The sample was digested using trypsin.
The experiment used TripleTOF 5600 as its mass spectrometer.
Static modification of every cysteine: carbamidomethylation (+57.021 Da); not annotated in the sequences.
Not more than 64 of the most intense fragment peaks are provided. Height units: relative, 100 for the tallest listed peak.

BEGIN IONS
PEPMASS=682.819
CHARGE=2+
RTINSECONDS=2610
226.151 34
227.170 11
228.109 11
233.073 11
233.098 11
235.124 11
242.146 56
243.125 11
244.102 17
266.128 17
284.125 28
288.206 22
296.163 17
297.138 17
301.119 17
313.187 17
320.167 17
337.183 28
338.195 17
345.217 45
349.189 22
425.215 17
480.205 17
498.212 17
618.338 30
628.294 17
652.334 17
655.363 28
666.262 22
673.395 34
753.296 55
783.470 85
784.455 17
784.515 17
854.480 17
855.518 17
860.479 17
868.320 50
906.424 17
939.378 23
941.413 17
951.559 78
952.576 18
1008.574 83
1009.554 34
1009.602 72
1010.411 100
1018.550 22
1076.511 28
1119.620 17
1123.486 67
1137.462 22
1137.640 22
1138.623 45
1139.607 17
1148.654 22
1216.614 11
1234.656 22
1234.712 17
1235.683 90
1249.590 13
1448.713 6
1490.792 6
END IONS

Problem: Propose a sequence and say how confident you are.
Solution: {"IQIAADSGGMMDR": "confident"}

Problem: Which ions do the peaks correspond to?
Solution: b2+ (242.146), internal QIA (313.187), y6+ (666.262), y7+ (753.296), y8+ (868.320), y9+ (939.378), y10+ (1010.411), y11+ (1123.486)